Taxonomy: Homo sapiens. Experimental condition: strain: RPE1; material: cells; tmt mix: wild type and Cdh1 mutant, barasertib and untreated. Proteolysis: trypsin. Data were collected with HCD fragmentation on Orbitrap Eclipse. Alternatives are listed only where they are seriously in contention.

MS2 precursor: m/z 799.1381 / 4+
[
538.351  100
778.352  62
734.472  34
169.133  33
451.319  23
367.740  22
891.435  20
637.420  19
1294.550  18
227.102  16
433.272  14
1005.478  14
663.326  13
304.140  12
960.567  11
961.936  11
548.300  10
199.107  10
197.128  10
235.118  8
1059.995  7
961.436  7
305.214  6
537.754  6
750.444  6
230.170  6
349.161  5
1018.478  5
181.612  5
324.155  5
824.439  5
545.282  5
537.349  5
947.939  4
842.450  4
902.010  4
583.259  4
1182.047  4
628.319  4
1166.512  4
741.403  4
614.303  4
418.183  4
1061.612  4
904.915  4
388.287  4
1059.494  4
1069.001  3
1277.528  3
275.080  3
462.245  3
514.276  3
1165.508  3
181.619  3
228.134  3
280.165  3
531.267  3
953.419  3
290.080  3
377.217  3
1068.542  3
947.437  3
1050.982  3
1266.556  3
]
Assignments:
ion	m/z
int. PV-CO	169.133
int. PV	197.128
int. TP	199.107
int. EP	227.102
int. LN	228.134
int. PH	235.118
int. NC(cam)	275.080
int. C(cam)E	290.080
cleaved tag	305.214
int. PEP	324.155
int. PHN	349.161
y4 2+	367.740
b1	433.272
y1	451.319
int. PHNI	462.245
b2-NH3	531.267
y2	538.351
b2	548.300
y3	637.420
b3	663.326
y4	734.472
b4	778.352
b5	891.435
y6	960.567
b14-H3PO4 2+	961.436
b14-H3PO4 2+ isotope	961.936
b6	1005.478
y7	1061.612
b7	1165.508
b7 isotope	1166.512
a8	1266.556
b8-NH3	1277.528
b8	1294.550
Putative IDs:
1. (tmtpro)-QDDDLNC(cam)EPLS(ph)PHNITPEPVSK(tmtpro) [firm]
Modifications: a TMTpro tag on the N-terminus, carbamidomethylation on C7, phosphorylation on S11 and a TMTpro tag on K22; Formula: C121[13C]14H216N31[15N]4O49PS; Calculated mass: 3192.5296 Da; Matched intensity: 79%; Cleavages seen: 14 of 21; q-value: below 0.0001; Protein match: Activating transcription factor 7-interacting protein 1 (ATF7IP, Q6VMQ6); Taxon: Homo sapiens; Measured neutral mass: 3192.523 Da